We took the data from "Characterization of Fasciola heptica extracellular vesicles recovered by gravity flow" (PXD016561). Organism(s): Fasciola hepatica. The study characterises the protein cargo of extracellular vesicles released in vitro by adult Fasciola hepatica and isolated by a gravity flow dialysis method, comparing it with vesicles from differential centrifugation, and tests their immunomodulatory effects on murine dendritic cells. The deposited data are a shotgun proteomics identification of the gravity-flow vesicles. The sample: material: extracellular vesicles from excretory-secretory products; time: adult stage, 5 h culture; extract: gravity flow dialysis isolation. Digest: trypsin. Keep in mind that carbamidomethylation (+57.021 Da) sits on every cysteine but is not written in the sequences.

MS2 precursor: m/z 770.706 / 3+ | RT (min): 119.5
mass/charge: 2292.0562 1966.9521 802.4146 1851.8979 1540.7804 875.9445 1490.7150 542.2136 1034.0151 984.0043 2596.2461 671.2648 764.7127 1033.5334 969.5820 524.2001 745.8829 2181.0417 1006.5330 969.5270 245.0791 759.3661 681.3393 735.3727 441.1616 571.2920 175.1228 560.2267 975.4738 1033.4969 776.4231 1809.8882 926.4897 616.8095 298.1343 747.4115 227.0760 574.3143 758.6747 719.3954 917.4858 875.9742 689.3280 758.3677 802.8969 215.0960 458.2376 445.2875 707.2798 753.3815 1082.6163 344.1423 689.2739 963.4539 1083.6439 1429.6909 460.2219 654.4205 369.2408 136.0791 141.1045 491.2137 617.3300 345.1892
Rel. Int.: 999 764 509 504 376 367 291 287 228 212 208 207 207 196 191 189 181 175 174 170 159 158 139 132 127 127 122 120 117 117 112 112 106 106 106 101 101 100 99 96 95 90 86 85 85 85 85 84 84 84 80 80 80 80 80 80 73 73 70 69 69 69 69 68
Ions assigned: 445.2875 (y4), 963.4539 (y8), 681.3393 (y11^2+ +ELR), 1490.7150 (y12 +E), 802.4146 (y13^2+ +I), 875.9445 (y14^2+ +F), 1851.8979 (y15 +T), 1966.9521 (y16 +D), 1033.4969 (y17^2+ +V), 2181.0417 (y18 +D), 245.0791 (b2 +ED), 344.1423 (b3 +V), 560.2267 (b5 +DT), 707.2798 (b6 +F), 975.4738 (y16-NH3^2+), 441.1616 (b4-H2O), 542.2136 (b5-H2O), 689.2739 (b6-H2O), 764.7127 (p-H2O^3+)
Match: EDVDTFIEELREEMEAAKR
Assignment confidence: 99%
Modifications: none; Molecular formula: C97H156N26O37S; Calculated monoisotopic mass: 2309.0845 Da; Intensity explained: 40%; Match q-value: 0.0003; Neutral mass: 2309.096 Da; Residues whose order the peaks leave open: E9-R11, E12-E15, A16-R19